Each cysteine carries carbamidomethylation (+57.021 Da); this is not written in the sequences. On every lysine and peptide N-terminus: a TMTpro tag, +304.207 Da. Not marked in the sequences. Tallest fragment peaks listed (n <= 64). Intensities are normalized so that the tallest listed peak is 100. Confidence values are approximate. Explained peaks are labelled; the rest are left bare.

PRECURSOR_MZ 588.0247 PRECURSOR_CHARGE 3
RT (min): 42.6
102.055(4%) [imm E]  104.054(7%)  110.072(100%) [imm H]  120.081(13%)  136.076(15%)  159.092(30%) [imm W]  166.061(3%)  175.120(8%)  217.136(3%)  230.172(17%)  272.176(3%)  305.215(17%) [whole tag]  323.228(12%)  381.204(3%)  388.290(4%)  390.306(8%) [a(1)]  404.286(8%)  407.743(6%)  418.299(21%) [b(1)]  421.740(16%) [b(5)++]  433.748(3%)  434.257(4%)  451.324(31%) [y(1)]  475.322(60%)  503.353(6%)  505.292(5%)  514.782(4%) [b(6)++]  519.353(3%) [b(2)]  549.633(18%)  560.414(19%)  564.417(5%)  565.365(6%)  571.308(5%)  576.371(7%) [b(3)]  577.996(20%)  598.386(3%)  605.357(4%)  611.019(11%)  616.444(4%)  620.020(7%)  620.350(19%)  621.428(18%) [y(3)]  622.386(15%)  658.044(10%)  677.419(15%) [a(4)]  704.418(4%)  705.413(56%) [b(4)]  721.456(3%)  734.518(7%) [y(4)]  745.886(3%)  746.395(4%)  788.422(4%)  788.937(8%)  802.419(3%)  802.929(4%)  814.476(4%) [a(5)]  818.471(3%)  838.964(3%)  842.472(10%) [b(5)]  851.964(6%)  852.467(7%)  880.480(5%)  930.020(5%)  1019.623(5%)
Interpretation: LTGEHWLGLK (very strong, 99%)
Modified residues: only the fixed ones | Elemental formula: C70[13C]14H134N16[15N]4O20 | Precursor mass error: +5.0 ppm | Bonds covered: 8 of 9 | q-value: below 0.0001 | Protein: Fibrinogen C domain-containing protein 1 (Fibcd1, A2AV25) | Protein positions: 307-316 | Residues whose order the peaks leave open: G8-L9

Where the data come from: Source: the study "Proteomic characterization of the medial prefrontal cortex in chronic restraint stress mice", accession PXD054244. Derived from Mus musculus. Sample conditions: material: medial prefrontal cortex. Digested with trypsin. The mass spectrometer used for acquisition was Orbitrap Fusion Lumos.